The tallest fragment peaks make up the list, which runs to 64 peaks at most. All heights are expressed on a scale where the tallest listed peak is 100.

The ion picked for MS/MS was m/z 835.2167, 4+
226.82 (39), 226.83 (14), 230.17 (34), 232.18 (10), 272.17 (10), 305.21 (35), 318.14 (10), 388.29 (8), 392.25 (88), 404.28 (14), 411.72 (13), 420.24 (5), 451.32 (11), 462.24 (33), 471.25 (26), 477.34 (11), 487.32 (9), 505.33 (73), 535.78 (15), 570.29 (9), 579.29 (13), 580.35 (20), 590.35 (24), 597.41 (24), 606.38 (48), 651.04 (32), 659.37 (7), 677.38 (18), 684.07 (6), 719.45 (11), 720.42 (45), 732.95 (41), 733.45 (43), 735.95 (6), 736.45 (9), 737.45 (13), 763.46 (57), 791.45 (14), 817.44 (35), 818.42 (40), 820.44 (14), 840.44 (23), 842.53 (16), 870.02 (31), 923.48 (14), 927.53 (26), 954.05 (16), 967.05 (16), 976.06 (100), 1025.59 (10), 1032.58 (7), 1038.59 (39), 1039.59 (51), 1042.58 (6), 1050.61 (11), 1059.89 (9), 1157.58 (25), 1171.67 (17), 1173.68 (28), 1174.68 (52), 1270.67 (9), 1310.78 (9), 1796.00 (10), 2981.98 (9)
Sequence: [TMTpro]-DGISYTFSIVPN[Deamidated]ALGK[TMTpro]DDEVRK[TMTpro] (prob. 90%)
Precursor error: -0.3 ppm | Matched intensity: 33% | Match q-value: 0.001 | Neutral mass: 3336.838 Da | Order taken from the database: G2-I3, T6-I9, A13-R21
Peak labels: 451.32 [y1], 870.02 [y10^2+], 580.35 [y10^3+], 927.53 [y11^2+], 976.06 [y12^2+], 651.04 [y12^3+], 1025.59 [y13^2+], 684.07 [y13^3+], 420.24 [b1], 590.35 [b3], 677.38 [b4], 840.44 [b5], 967.05 [y12-H2O^2+], 659.37 [b4-H2O], 923.48 [b6-H2O], 1157.58 [b8-H2O], 1270.67 [b9-H2O], 392.25 [a1], 305.21 [cleaved tag]

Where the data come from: The enzyme used for digestion was trypsin. Acquisition instrument: Orbitrap Fusion Lumos.